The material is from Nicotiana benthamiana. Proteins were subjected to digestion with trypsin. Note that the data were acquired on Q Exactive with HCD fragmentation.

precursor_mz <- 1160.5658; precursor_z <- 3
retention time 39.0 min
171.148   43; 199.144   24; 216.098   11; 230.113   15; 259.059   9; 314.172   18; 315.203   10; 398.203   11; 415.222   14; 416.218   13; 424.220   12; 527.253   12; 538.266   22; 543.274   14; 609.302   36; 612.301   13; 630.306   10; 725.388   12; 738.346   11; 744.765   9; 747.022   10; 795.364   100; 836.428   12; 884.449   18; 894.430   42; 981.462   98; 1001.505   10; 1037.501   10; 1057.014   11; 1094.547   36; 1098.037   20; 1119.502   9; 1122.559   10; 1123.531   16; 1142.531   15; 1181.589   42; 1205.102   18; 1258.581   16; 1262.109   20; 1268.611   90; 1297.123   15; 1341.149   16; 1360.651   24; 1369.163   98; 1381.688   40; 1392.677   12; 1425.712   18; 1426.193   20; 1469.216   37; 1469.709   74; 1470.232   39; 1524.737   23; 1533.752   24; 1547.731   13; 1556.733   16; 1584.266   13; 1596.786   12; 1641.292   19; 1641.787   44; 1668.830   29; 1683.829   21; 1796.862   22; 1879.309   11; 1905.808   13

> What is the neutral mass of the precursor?
Mass (neutral) 3478.676 Da, computed as (m/z − 1.00728) × 3.

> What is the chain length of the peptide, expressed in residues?
The peptide has 32 residues.

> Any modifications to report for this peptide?
No, none to report.

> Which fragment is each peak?
424.22 is y3 | 538.27 is y4 | 609.30 is y5 | 738.35 is y6 | 795.36 is y7 | 894.43 is y8 | 981.46 is y9 | 1094.55 is y10 | 1181.59 is y11 | 1268.61 is y12 | 1381.69 is y13 | 1596.79 is y15 | 1683.83 is y16 | 1122.56 is y20²⁺ | 1297.12 is y23²⁺ | 1369.16 is y25²⁺ | 1425.71 is y26²⁺ | 1469.22 is y27²⁺ | 1641.29 is y30²⁺ | 199.14 is b2 | 314.17 is b3 | 415.22 is b4 | 543.27 is b5 | 630.31 is b6 | 1392.68 is b13 | 1668.83 is b15 | 1796.86 is b16 | 1360.65 is y25-NH3²⁺ | 1524.74 is y28-NH3²⁺ | 612.30 is b6-H2O | 725.39 is b7-H2O | 1098.04 is b20-NH3²⁺ | 171.15 is a2 | 216.10 is QS internal | 230.11 is TQ internal | 416.22 is LQSS internal | 1469.71 is y27²⁺ 13C | 1641.79 is y30²⁺ 13C

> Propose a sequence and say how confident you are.
VVDTQSIGSAYDRYLQSSQLSSLSVGEANNYK, 0.99

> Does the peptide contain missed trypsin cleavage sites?
Cleavage did not occur after R13; the total is 1.

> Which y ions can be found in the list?
y3, y4, y5, y6, y7, y8, y9, y10, y11, y12, y13, y15, y16, y20, y23, y25, y26, y27 and y30.

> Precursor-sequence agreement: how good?
Against the calculated m/z of 1160.5690, the error is -2.8 ppm.